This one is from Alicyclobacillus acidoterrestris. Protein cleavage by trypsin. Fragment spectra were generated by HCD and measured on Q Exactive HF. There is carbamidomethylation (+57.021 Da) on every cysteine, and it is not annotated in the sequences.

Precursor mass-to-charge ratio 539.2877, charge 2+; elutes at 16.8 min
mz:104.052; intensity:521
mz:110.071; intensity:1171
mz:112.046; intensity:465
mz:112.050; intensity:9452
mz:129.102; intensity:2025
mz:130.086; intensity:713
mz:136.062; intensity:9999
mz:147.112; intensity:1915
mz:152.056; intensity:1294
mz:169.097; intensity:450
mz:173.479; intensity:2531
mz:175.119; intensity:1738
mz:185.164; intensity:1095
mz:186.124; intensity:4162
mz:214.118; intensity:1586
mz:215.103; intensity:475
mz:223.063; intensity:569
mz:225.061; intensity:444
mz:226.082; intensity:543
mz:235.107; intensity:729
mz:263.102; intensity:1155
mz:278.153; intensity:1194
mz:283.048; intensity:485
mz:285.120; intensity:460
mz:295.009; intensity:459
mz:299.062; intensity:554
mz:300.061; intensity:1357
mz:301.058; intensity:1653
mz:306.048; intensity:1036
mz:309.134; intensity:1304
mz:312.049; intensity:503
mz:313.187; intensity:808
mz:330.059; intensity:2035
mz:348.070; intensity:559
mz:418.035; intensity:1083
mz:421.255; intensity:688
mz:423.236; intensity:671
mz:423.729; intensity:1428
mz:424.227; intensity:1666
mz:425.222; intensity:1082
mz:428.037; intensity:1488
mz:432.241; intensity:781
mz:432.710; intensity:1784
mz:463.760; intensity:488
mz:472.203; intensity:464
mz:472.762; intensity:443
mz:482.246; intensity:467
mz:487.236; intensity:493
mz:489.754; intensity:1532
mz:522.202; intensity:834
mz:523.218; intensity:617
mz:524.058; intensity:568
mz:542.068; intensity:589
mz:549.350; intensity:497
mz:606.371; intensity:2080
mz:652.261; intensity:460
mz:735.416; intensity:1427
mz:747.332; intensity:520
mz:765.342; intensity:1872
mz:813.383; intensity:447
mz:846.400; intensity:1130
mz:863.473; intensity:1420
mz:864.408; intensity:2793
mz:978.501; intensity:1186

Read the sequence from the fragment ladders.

The precursor is at m/z 539.2877, its charge is 2+, and its neutral mass is 1076.561 Da.

y ions in order from the C-terminus, measured from water plus a proton (19.018):
y1 175.119: +156.101 = R
y3 421.255: +246.136 = a gap consistent with F + V
y4 549.350: +128.095 = K
y5 606.371: +57.021 = G
y6 735.416: +129.045 = E
y7 863.473: +128.057 = Q
y8 978.501: +115.028 = D
MH+ - last y ion: 99.07 = V

Take a proton (1.007) as the start and read the b series from the N-terminus:
b2 215.103: +214.096 = a gap consistent with D + V
b4 472.203: +257.100 = a gap consistent with A + W, or C(+57.02) + P, or E + Q

What the steps support is VDQEGK<246.136>R; they leave the rest open.

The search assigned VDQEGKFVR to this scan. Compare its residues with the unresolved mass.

FV accounts for the 246.136 gap (calc. 246.137).
Total: 1076.561 Da calculated, 1076.561 Da from the precursor.

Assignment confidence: confident
Marked peaks:
mz,ion
175.12,y1
215.10,b2
421.26,y3
423.24,y7-H2O 2+
423.73,y7-NH3 2+
432.24,y7 2+
472.20,b4
489.75,y8 2+
549.35,y4
606.37,y5
735.42,y6
863.47,y7
978.50,y8